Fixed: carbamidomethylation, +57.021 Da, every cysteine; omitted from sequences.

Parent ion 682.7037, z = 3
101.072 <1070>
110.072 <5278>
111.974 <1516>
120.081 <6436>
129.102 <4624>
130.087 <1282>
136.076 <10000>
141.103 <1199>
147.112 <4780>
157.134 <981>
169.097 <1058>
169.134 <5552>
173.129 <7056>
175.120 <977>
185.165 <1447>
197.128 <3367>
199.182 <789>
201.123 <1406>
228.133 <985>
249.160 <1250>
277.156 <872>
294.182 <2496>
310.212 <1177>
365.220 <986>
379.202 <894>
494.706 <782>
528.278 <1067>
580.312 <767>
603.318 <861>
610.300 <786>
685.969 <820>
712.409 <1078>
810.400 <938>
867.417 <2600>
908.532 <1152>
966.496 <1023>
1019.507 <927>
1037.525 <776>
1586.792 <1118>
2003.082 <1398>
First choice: TVIEHTEGVATPVIAYAFK - firm
PTMs: none | Chemical formula: C95H148N22O28 | Calculated monoisotopic mass: 2045.0833 Da | Precursor mass error: +2.9 ppm | Intensity explained: 81% | Backbone bonds with an ion: 12 of 18 | Observed mass: 2045.089 Da | Residues the ladder does not order: T1-V2, I3-H5, T6-E7, P12-V13, I14-A15
Peak labels:
101.072 <1070> none
110.072 <5278> immonium H
111.974 <1516> none
120.081 <6436> immonium F
129.102 <4624> y1-H2O
130.087 <1282> y1-NH3
136.076 <10000> immonium Y
141.103 <1199> none
147.112 <4780> y1
157.134 <981> none
169.097 <1058> none
169.134 <5552> internal PV-CO
173.129 <7056> a2
175.120 <977> none
185.165 <1447> none
197.128 <3367> internal PV
199.182 <789> none
201.123 <1406> b2
228.133 <985> internal GVA
249.160 <1250> none
277.156 <872> y2-NH3
294.182 <2496> y2
310.212 <1177> internal PVI
365.220 <986> y3
379.202 <894> none
494.706 <782> none
528.278 <1067> y4
580.312 <767> b5
603.318 <861> none
610.300 <786> none
685.969 <820> none
712.409 <1078> y6
810.400 <938> b7
867.417 <2600> b8
908.532 <1152> y8
966.496 <1023> b9
1019.507 <927> b10-H2O
1037.525 <776> b10
1586.792 <1118> y15-NH3
2003.082 <1398> none

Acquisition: The protease here was trypsin. Measured on Q Exactive.